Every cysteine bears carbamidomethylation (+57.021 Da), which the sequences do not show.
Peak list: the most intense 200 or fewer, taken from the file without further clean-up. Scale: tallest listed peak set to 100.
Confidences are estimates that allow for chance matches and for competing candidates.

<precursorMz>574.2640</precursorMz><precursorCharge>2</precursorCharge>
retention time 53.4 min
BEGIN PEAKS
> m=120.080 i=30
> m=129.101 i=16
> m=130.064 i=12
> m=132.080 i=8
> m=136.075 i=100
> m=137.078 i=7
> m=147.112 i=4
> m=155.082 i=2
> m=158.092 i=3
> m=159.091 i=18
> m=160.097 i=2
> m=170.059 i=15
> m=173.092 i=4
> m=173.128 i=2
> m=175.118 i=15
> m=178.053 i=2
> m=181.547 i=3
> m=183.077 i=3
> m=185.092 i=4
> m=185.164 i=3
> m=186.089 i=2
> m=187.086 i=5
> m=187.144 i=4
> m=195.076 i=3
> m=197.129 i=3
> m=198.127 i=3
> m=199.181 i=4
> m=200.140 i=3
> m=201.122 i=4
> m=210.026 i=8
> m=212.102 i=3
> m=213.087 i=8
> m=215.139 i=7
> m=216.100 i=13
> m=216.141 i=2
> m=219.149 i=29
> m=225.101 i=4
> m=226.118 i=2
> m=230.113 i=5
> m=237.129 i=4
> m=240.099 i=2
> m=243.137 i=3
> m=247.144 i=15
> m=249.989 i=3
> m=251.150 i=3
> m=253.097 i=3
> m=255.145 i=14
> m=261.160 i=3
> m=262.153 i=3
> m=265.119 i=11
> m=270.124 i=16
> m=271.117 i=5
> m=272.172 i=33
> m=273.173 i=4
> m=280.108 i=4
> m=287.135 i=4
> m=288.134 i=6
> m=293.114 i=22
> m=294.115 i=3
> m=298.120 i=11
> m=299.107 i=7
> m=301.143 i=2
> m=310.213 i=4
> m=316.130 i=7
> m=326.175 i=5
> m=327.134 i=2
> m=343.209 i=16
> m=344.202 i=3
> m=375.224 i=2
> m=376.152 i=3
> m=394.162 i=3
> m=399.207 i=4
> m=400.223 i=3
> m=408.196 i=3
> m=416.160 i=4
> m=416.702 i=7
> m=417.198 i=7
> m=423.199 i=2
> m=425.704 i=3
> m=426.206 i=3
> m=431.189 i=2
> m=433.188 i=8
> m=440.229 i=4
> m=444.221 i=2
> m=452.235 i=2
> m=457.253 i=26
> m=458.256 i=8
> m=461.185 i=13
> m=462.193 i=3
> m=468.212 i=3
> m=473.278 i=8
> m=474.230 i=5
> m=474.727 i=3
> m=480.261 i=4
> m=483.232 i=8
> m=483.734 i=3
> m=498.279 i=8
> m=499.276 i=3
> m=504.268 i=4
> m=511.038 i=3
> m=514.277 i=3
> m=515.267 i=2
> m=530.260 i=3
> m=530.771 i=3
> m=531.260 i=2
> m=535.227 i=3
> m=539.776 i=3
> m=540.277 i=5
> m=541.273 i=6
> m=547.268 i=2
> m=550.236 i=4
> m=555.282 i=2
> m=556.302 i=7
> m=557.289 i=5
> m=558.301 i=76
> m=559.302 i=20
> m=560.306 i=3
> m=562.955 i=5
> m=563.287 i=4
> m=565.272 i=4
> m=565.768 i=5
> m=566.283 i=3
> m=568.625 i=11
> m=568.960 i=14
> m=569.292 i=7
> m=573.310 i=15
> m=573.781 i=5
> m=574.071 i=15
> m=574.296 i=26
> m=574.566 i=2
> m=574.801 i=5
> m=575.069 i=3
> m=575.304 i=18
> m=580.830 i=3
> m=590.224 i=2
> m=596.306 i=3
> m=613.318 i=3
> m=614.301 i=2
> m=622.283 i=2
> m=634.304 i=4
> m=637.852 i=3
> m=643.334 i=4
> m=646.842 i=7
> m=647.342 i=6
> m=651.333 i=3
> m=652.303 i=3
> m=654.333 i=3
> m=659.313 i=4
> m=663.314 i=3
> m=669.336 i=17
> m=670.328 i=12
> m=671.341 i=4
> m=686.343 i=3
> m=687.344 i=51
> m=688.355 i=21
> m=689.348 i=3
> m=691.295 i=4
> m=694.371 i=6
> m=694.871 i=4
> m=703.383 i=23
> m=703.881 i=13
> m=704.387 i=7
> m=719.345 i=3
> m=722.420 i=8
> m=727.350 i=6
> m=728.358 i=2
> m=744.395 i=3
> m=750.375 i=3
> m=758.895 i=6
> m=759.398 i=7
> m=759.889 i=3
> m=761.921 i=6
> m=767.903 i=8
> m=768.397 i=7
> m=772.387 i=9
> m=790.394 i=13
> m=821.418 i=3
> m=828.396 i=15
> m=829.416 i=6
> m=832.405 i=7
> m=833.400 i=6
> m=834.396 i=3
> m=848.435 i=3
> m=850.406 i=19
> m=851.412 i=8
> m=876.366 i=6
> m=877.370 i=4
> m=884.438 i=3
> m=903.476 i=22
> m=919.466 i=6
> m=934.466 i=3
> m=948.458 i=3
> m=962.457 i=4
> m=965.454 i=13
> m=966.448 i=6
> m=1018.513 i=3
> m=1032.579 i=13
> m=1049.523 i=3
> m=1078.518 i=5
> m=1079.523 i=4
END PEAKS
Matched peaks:
175.118: y1
272.172: y2
343.209: y3
457.253: y4
558.301: y5
687.344: y6
850.406: y7
425.704: y7(2+)
298.120: b2
461.185: b3
590.224: b4
876.366: b7
158.092: y1-NH3
255.145: y2-NH3
440.229: y4-NH3
541.273: y5-NH3
669.336: y6-H2O
832.405: y7-H2O
416.702: y7-H2O(2+)
417.198: y7-NH3(2+)
280.108: b2-H2O
270.124: a2
433.188: a3
186.089: internal-NA
216.100: internal-TN
265.119: internal-YE-CO
287.135: internal-TNA
293.114: internal-YE
376.152: internal-YET-H2O
394.162: internal-YET
136.075: imm Y
159.091: imm W
137.078: imm Y 13C
273.173: y2 13C
294.115: internal-YE 13C
426.206: y7(2+) 13C
458.256: y4 13C
559.302: y5 13C
560.306: y5 13C2
851.412: y7 13C
877.370: b7 13C
Best candidate: [-17.0265]-QWYETNAPR
P(correct): 0.99
Monoisotopic mass: 1146.5094 Da; Mass error: +3.5 ppm; Explained intensity: 40%; Source protein: Keratin, type I cytoskeletal 20 (KRT20, P35900); Species: Homo sapiens; Observed mass: 1146.513 Da; Residues the ladder does not order: Q1-W2

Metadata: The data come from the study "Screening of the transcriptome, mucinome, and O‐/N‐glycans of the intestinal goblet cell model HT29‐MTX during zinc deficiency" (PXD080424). Derived from Homo sapiens. Proteins were cut into peptides with trypsin. Which instrument and fragmentation? Orbitrap Eclipse and HCD.